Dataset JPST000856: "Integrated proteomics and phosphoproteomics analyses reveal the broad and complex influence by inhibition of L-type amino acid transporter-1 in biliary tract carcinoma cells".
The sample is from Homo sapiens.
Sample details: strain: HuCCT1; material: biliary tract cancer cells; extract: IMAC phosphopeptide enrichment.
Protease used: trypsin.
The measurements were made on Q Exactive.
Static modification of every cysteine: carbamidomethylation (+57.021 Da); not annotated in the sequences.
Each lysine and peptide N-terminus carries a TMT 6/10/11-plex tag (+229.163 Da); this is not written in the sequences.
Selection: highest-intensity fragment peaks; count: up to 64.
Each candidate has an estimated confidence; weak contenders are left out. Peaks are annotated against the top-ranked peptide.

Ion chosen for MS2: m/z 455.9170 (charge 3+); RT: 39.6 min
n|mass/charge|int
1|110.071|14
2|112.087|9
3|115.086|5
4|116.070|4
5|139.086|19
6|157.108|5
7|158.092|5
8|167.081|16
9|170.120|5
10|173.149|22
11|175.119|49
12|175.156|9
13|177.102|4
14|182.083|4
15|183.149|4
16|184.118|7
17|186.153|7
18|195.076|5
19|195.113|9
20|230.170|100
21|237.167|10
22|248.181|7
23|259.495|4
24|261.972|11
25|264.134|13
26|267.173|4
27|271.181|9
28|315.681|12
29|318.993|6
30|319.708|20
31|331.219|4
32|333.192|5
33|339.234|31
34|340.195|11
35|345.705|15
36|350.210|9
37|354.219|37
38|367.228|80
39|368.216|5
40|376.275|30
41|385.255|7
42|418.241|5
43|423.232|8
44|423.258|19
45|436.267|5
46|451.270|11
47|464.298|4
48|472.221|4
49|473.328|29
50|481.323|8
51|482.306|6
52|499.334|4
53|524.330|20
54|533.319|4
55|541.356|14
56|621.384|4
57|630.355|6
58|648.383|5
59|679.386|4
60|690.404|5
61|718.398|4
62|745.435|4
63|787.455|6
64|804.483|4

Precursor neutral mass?
1364.729 Da, obtained as 3 × (m/z − 1.00728).

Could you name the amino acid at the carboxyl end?
That is arginine (R).

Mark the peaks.
- 110.071: imm(H)
- 112.087: imm(R-NH3)
- 157.108: y1-H2O
- 158.092: y1-NH3
- 175.119: y1
- 184.118: b1(2+)
- 195.113: int. PP
- 230.170: whole tag
- 271.181: y4(2+)
- 315.681: b4-H3PO4(2+)
- 319.708: y5(2+)
- 331.219: y2
- 339.234: a1
- 354.219: y6-H3PO4(2+)
- 367.228: b1
- 423.258: prec-H3PO4(3+)
- 451.270: y8-H3PO4(2+)
- 464.298: int. PPLR
- 524.330: y4-NH3
- 541.356: y4
- 621.384: y5-NH3
- 630.355: b4-H3PO4
- 804.483: y7-H3PO4

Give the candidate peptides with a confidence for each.
HPPS(ph)PPLRR
Posterior probability: 99%